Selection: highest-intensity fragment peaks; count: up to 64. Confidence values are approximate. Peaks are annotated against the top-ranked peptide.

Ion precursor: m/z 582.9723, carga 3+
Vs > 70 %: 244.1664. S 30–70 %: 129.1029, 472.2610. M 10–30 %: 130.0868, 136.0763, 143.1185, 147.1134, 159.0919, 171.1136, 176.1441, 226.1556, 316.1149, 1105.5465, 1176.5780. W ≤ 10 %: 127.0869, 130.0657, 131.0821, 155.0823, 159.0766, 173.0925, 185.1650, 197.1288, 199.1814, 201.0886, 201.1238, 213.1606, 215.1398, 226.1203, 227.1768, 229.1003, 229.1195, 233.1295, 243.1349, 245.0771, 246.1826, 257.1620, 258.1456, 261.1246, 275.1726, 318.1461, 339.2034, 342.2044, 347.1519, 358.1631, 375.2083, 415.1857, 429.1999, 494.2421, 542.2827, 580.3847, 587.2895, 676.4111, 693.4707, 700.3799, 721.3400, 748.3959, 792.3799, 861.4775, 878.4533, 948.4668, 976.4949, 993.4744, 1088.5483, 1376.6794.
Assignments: 147.1134 [y1 +K]; 244.1664 [y2 +P]; 375.2083 [y3 +M]; 472.2610 [y4 +P]; 587.2895 [y5 +D]; 700.3799 [y6 +L]; 993.4744 [y9 +D[+21.9819]GV]; 171.1136 [b2 +VA]; 415.1857 [b4 +ED]; 948.4668 [b9]; 129.1029 [y1-H2O]; 130.0868 [y1-NH3]; 226.1556 [y2-H2O]; 1088.5483 [y10-H2O]; 143.1185 [a2]; 173.0925 [AE-CO internal]; 185.1650 [VL-CO internal]; 199.1814 [LL-CO internal]; 201.0886 [AE internal]; 201.1238 [DL-CO internal]; 213.1606 [VL internal]; 227.1768 [LL internal]; 229.1003 [PM internal]; 229.1195 [DL internal]; 245.0771 [ED internal]; 316.1149 [AED internal]; 342.2044 [DLL internal]; 358.1631 [EDL internal]; 429.1999 [AEDL internal]
Candidates:
  VAEDLLIDGVLDPMPK with a sodium ion in place of a proton (+21.982 Da); the site is not settled (confidence 90%)
Precursor neutral mass: 1745.895 Da

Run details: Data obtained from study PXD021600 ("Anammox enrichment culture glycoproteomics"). The study covers Candidatus Kuenenia stuttgartensis and Candidatus Brocadia sapporoensis. Recorded for this sample: material: enrichment culture biomass. For digestion, trypsin was used. The mass spectrometer used was Q Exactive, with HCD as the fragmentation method.